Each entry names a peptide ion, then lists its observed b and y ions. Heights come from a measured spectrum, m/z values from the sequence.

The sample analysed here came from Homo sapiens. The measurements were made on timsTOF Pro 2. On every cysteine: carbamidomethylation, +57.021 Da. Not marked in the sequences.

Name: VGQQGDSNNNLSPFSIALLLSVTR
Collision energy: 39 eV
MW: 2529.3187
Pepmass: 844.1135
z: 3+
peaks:
mass_to_charge:375.235 rel:619 assignment:y_3
mass_to_charge:413.214 rel:619 assignment:b_4
mass_to_charge:462.267 rel:599 assignment:y_4
mass_to_charge:470.236 rel:666 assignment:b_5
mass_to_charge:575.351 rel:571 assignment:y_5
mass_to_charge:585.263 rel:599 assignment:b_6
mass_to_charge:658.900 rel:980 assignment:y_12^2
mass_to_charge:672.295 rel:438 assignment:b_7
mass_to_charge:688.435 rel:780 assignment:y_6
mass_to_charge:702.417 rel:580 assignment:y_13^2
mass_to_charge:786.338 rel:333 assignment:b_8
mass_to_charge:801.519 rel:628 assignment:y_7
mass_to_charge:872.556 rel:95 assignment:y_8
mass_to_charge:985.640 rel:200 assignment:y_9
mass_to_charge:1014.424 rel:580 assignment:b_10
mass_to_charge:1059.563 rel:999 assignment:y_20^2
mass_to_charge:1072.672 rel:828 assignment:y_10
mass_to_charge:1123.592 rel:447 assignment:y_21^2
mass_to_charge:1127.508 rel:390 assignment:b_11
mass_to_charge:1214.540 rel:352 assignment:b_12
mass_to_charge:1219.741 rel:447 assignment:y_11
mass_to_charge:1316.794 rel:266 assignment:y_12

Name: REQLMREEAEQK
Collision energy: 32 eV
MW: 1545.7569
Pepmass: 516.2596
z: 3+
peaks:
mass_to_charge:286.151 rel:503 assignment:b_2
mass_to_charge:414.210 rel:350 assignment:b_3
mass_to_charge:472.243 rel:623 assignment:b_7^2
mass_to_charge:527.294 rel:668 assignment:b_4
mass_to_charge:536.764 rel:592 assignment:b_8^2
mass_to_charge:572.282 rel:445 assignment:b_9^2
mass_to_charge:631.314 rel:115 assignment:y_10^2
mass_to_charge:636.804 rel:999 assignment:b_10^2
mass_to_charge:658.334 rel:255 assignment:b_5
mass_to_charge:700.833 rel:395 assignment:b_11^2
mass_to_charge:1072.520 rel:356 assignment:b_8

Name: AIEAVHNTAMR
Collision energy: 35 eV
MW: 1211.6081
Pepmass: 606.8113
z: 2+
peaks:
mass_to_charge:314.171 rel:999 assignment:b_3
mass_to_charge:385.208 rel:500 assignment:b_4
mass_to_charge:478.244 rel:389 assignment:y_4
mass_to_charge:484.277 rel:305 assignment:b_5
mass_to_charge:592.287 rel:647 assignment:y_5
mass_to_charge:621.336 rel:333 assignment:b_6
mass_to_charge:729.346 rel:379 assignment:y_6
mass_to_charge:735.378 rel:777 assignment:b_7
mass_to_charge:828.414 rel:222 assignment:y_7
mass_to_charge:836.426 rel:472 assignment:b_8
mass_to_charge:899.452 rel:250 assignment:y_8
mass_to_charge:1028.494 rel:333 assignment:y_9

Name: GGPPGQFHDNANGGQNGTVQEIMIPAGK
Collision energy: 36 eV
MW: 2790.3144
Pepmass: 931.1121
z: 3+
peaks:
mass_to_charge:275.171 rel:210 assignment:y_3
mass_to_charge:372.224 rel:999 assignment:y_4
mass_to_charge:485.308 rel:850 assignment:y_5
mass_to_charge:494.236 rel:438 assignment:b_6
mass_to_charge:616.349 rel:806 assignment:y_6
mass_to_charge:625.271 rel:789 assignment:b_13^2
mass_to_charge:641.304 rel:666 assignment:b_7
mass_to_charge:729.433 rel:736 assignment:y_7
mass_to_charge:774.832 rel:798 assignment:b_16^2
mass_to_charge:803.343 rel:421 assignment:b_17^2
mass_to_charge:853.867 rel:622 assignment:b_18^2
mass_to_charge:857.433 rel:683 assignment:y_17^2
mass_to_charge:858.475 rel:561 assignment:y_8
mass_to_charge:893.390 rel:377 assignment:b_9
mass_to_charge:903.401 rel:430 assignment:b_19^2
mass_to_charge:986.534 rel:175 assignment:y_9
mass_to_charge:1007.433 rel:184 assignment:b_10
mass_to_charge:1031.952 rel:438 assignment:b_21^2
mass_to_charge:1088.494 rel:508 assignment:b_22^2
mass_to_charge:1154.014 rel:245 assignment:b_23^2
mass_to_charge:1192.513 rel:210 assignment:b_12
mass_to_charge:1210.556 rel:727 assignment:b_24^2
mass_to_charge:1242.090 rel:491 assignment:y_24^2
mass_to_charge:1243.672 rel:359 assignment:y_12
mass_to_charge:1249.534 rel:280 assignment:b_13
mass_to_charge:1306.556 rel:386 assignment:b_14
mass_to_charge:1323.112 rel:526 assignment:b_27^2
mass_to_charge:1357.714 rel:447 assignment:y_13
mass_to_charge:1434.615 rel:105 assignment:b_15

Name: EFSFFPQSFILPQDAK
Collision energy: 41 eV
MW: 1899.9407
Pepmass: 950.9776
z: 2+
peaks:
mass_to_charge:333.177 rel:819 assignment:y_3
mass_to_charge:461.235 rel:999 assignment:y_4
mass_to_charge:511.219 rel:529 assignment:b_4
mass_to_charge:558.288 rel:420 assignment:y_5
mass_to_charge:658.287 rel:589 assignment:b_5
mass_to_charge:671.372 rel:699 assignment:y_6
mass_to_charge:784.456 rel:260 assignment:y_7
mass_to_charge:931.525 rel:250 assignment:y_8
mass_to_charge:970.430 rel:250 assignment:b_8
mass_to_charge:1230.583 rel:569 assignment:b_10
mass_to_charge:1243.668 rel:100 assignment:y_11
mass_to_charge:1390.737 rel:380 assignment:y_12

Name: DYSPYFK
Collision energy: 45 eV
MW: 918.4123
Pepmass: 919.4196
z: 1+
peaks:
mass_to_charge:294.181 rel:450 assignment:y_2
mass_to_charge:366.130 rel:521 assignment:b_3
mass_to_charge:457.245 rel:378 assignment:y_3
mass_to_charge:463.182 rel:314 assignment:b_4
mass_to_charge:554.297 rel:999 assignment:y_4
mass_to_charge:626.246 rel:285 assignment:b_5
mass_to_charge:641.329 rel:706 assignment:y_5
mass_to_charge:773.314 rel:442 assignment:b_6
mass_to_charge:804.393 rel:442 assignment:y_6

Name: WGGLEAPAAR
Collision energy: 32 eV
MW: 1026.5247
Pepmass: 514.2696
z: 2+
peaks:
mass_to_charge:301.130 rel:582 assignment:b_3
mass_to_charge:414.246 rel:999 assignment:y_4
mass_to_charge:485.283 rel:854 assignment:y_5
mass_to_charge:614.326 rel:582 assignment:y_6
mass_to_charge:727.410 rel:572 assignment:y_7
mass_to_charge:784.431 rel:921 assignment:y_8
mass_to_charge:841.453 rel:892 assignment:y_9

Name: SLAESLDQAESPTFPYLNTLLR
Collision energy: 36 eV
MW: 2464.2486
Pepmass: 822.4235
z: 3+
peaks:
mass_to_charge:401.203 rel:410 assignment:b_4
mass_to_charge:401.287 rel:580 assignment:y_3
mass_to_charge:495.293 rel:743 assignment:y_8^2
mass_to_charge:568.827 rel:999 assignment:y_9^2
mass_to_charge:601.319 rel:521 assignment:b_6
mass_to_charge:616.378 rel:495 assignment:y_5
mass_to_charge:667.877 rel:828 assignment:y_11^2
mass_to_charge:711.393 rel:359 assignment:y_12^2
mass_to_charge:716.346 rel:256 assignment:b_7
mass_to_charge:729.462 rel:410 assignment:y_6
mass_to_charge:844.405 rel:171 assignment:b_8
mass_to_charge:875.462 rel:811 assignment:y_15^2
mass_to_charge:892.525 rel:282 assignment:y_7
mass_to_charge:915.442 rel:897 assignment:b_9
mass_to_charge:932.976 rel:162 assignment:y_16^2
mass_to_charge:989.578 rel:666 assignment:y_8
mass_to_charge:1044.484 rel:393 assignment:b_10
mass_to_charge:1097.555 rel:658 assignment:y_19^2
mass_to_charge:1131.516 rel:196 assignment:b_11
mass_to_charge:1136.646 rel:341 assignment:y_9
mass_to_charge:1237.694 rel:94 assignment:y_10
mass_to_charge:1421.779 rel:452 assignment:y_12

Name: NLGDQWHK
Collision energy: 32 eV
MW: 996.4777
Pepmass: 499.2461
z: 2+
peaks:
mass_to_charge:284.172 rel:462 assignment:y_2
mass_to_charge:470.251 rel:999 assignment:y_3
mass_to_charge:598.310 rel:831 assignment:y_4
mass_to_charge:713.337 rel:672 assignment:y_5
mass_to_charge:770.358 rel:890 assignment:y_6
mass_to_charge:883.442 rel:193 assignment:y_7

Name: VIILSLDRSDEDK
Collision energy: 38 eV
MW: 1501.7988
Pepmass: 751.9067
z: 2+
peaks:
mass_to_charge:326.244 rel:950 assignment:b_3
mass_to_charge:391.182 rel:171 assignment:y_3
mass_to_charge:439.328 rel:889 assignment:b_4
mass_to_charge:593.241 rel:999 assignment:y_5
mass_to_charge:639.444 rel:828 assignment:b_6
mass_to_charge:749.342 rel:816 assignment:y_6
mass_to_charge:910.572 rel:366 assignment:b_8
mass_to_charge:977.453 rel:658 assignment:y_8
mass_to_charge:1064.485 rel:682 assignment:y_9
mass_to_charge:1112.631 rel:231 assignment:b_10
mass_to_charge:1177.570 rel:244 assignment:y_10
mass_to_charge:1290.654 rel:402 assignment:y_11
mass_to_charge:1356.701 rel:975 assignment:b_12
mass_to_charge:1403.738 rel:451 assignment:y_12

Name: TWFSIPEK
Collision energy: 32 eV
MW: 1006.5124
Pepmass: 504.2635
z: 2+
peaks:
mass_to_charge:276.155 rel:632 assignment:y_2
mass_to_charge:288.134 rel:734 assignment:b_2
mass_to_charge:373.208 rel:999 assignment:y_3
mass_to_charge:486.292 rel:408 assignment:y_4
mass_to_charge:573.324 rel:347 assignment:y_5
mass_to_charge:635.319 rel:292 assignment:b_5
mass_to_charge:720.393 rel:979 assignment:y_6

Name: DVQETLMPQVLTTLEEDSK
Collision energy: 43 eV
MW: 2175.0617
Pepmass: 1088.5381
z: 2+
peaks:
mass_to_charge:234.145 rel:138 assignment:y_2
mass_to_charge:343.161 rel:100 assignment:b_3
mass_to_charge:349.172 rel:343 assignment:y_3
mass_to_charge:472.204 rel:224 assignment:b_4
mass_to_charge:478.214 rel:203 assignment:y_4
mass_to_charge:573.251 rel:195 assignment:b_5
mass_to_charge:607.257 rel:393 assignment:y_5
mass_to_charge:686.336 rel:999 assignment:b_6
mass_to_charge:720.341 rel:72 assignment:y_6
mass_to_charge:817.376 rel:556 assignment:b_7
mass_to_charge:821.389 rel:107 assignment:y_7
mass_to_charge:922.436 rel:31 assignment:y_8
mass_to_charge:1035.521 rel:114 assignment:y_9
mass_to_charge:1042.487 rel:105 assignment:b_9
mass_to_charge:1134.589 rel:91 assignment:y_10
mass_to_charge:1141.556 rel:119 assignment:b_10
mass_to_charge:1254.640 rel:52 assignment:b_11
mass_to_charge:1359.700 rel:350 assignment:y_12
mass_to_charge:1490.741 rel:124 assignment:y_13
mass_to_charge:1603.825 rel:160 assignment:y_14

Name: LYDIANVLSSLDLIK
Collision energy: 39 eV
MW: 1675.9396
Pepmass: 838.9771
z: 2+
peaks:
mass_to_charge:392.182 rel:790 assignment:b_3
mass_to_charge:488.308 rel:999 assignment:y_4
mass_to_charge:505.266 rel:801 assignment:b_4
mass_to_charge:688.424 rel:441 assignment:y_6
mass_to_charge:775.456 rel:674 assignment:y_7
mass_to_charge:789.414 rel:709 assignment:b_7
mass_to_charge:888.540 rel:720 assignment:y_8
mass_to_charge:987.608 rel:163 assignment:y_9
mass_to_charge:1172.688 rel:523 assignment:y_11

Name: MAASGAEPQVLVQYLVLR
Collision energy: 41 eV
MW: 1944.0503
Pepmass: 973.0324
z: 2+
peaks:
mass_to_charge:361.154 rel:549 assignment:b_4
mass_to_charge:418.175 rel:849 assignment:b_5
mass_to_charge:489.213 rel:609 assignment:b_6
mass_to_charge:500.355 rel:350 assignment:y_4
mass_to_charge:618.255 rel:889 assignment:b_7
mass_to_charge:663.419 rel:709 assignment:y_5
mass_to_charge:791.477 rel:450 assignment:y_6
mass_to_charge:843.367 rel:500 assignment:b_9
mass_to_charge:890.546 rel:380 assignment:y_7
mass_to_charge:942.435 rel:450 assignment:b_10
mass_to_charge:1003.630 rel:100 assignment:y_8
mass_to_charge:1055.519 rel:390 assignment:b_11
mass_to_charge:1102.698 rel:450 assignment:y_9
mass_to_charge:1154.587 rel:490 assignment:b_12
mass_to_charge:1282.646 rel:220 assignment:b_13
mass_to_charge:1327.810 rel:999 assignment:y_11
mass_to_charge:1456.852 rel:420 assignment:y_12